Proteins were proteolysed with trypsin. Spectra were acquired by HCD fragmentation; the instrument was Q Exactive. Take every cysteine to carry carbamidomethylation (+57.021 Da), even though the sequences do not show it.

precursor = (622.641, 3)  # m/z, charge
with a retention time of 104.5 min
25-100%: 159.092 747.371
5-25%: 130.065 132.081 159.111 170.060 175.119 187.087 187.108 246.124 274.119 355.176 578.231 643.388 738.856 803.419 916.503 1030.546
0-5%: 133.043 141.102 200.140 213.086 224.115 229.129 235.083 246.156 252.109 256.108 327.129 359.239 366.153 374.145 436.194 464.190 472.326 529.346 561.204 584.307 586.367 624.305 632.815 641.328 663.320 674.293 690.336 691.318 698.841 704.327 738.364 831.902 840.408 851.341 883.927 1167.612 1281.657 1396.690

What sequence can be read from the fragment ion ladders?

The neutral mass calculated from the precursor m/z 622.641 and charge 3+ is 1864.901 Da.

Reading the y ions from the C-terminus, with water plus a proton (19.018) as the start:
y1 175.119: +156.101 = R
y2 246.156: +71.037 = A
y3 359.239: +113.083 = L/I
y4 472.326: +113.087 = L/I
y5 529.346: +57.020 = G
y6 586.367: +57.021 = G
y7 643.388: +57.021 = G
y8 803.419: +160.031 = C(+57.02)
y9 916.503: +113.084 = L/I
y10 1030.546: +114.043 = N
y11 1167.612: +137.066 = H
y12 1281.657: +114.045 = N
From the final y ion to the full peptide (MH+): 584.25 = a stretch of undetermined residues

That gives [584.25]NHNLCGGGLLAR; these steps do not settle the rest. I and L are not distinguished.

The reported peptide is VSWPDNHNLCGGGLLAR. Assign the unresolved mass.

584.25: VSWPD, 584.259 by calculation
Calculated mass 1864.900 Da; observed 1864.901 Da.

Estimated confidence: 99%
Matched peaks:
- y1, 175.119
- y2, 246.156
- y3, 359.239
- y4, 472.326
- y5, 529.346
- y6, 586.367
- y7, 643.388
- y8, 803.419
- y9, 916.503
- y10, 1030.546
- y11, 1167.612
- y11²⁺, 584.307
- y12, 1281.657
- y12²⁺, 641.328
- y13²⁺, 698.841
- y14²⁺, 747.371
- y15²⁺, 840.408
- y16²⁺, 883.927
- b2, 187.108
- y2-NH3, 229.129
- y12-NH3²⁺, 632.815
- y14-H2O²⁺, 738.364
- y14-NH3²⁺, 738.856
- y15-NH3²⁺, 831.902
- b3-H2O, 355.176
- a2, 159.111
- PD internal, 213.086
- NH-CO internal, 224.115
- SW-CO internal, 246.124
- NH internal, 252.109
- SW-H2O internal, 256.108
- SW internal, 274.119
- PDN internal, 327.129
- NHN internal, 366.153
- PDNH internal, 464.190
- PDNHN internal, 578.231
- PDNHNL internal, 691.318
- imm(C(cam)), 133.043
- imm(W), 159.092